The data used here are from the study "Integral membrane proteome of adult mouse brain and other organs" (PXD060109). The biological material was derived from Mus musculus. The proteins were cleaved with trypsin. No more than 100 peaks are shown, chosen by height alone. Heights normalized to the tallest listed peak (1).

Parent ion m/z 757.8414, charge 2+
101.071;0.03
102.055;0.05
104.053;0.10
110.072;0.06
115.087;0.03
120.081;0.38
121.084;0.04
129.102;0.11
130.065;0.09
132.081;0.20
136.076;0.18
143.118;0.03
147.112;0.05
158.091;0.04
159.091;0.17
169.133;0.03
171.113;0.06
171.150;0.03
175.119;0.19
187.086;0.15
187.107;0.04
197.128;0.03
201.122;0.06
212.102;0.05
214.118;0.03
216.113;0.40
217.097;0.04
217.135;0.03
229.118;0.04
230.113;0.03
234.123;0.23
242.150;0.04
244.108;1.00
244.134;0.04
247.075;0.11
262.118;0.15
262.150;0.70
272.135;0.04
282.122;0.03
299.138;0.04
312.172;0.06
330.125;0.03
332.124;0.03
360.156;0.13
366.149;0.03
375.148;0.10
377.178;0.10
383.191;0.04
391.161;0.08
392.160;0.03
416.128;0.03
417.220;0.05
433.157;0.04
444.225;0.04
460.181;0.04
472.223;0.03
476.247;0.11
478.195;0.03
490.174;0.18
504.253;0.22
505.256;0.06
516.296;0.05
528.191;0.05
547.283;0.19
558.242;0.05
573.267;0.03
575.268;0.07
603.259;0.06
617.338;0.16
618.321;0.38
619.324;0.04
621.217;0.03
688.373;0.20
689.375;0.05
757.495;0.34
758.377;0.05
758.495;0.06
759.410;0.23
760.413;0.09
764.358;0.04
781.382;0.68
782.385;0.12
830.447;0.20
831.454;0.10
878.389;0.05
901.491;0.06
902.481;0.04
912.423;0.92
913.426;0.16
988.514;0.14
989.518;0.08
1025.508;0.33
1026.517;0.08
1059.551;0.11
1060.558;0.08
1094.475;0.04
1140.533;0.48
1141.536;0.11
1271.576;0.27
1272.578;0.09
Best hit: GWMDIMYAAVDSR, secure
Chemical formula: C66H99N17O20S2
Calculated mass: 1513.6694 Da
Precursor mass error: -0.7 ppm
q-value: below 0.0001
Order not shown by the fragments: G1-W2
Fragment matches:
104.053	imm M
136.076	imm Y
143.118	int(AV-CO)
158.091	y1-NH3
159.091	imm W
171.113	int(AV)
175.119	y1
201.122	int(DI-CO)
216.113	a2
229.118	int(DI)
242.150	int(AAV)
244.108	b2
247.075	int(MD)
262.150	y2
360.156	int(MDI)
366.149	int(MYA)
375.148	b3
377.178	y3
433.157	int(WMD)
476.247	y4
490.174	b4
504.253	y9-H2O 2+
547.283	y5
575.268	a5
603.259	b5
618.321	y6
619.324	y6 M+1
764.358	y7-NH3
781.382	y7
782.385	y7 M+1
912.423	y8
913.426	y8 M+1
1025.508	y9
1026.517	y9 M+1
1140.533	y10
1141.536	y10 M+1
1271.576	y11
1272.578	y11 M+1
Looks chimeric with: NFESLSEAFSVASAAAALSQNR [z=3] - b2 262.118, b3 391.161, y3 417.220, b4 478.195, y5 617.338, y6 688.373, y7 759.410, y8 830.447, b8 878.389, y10 988.514, y11 1059.551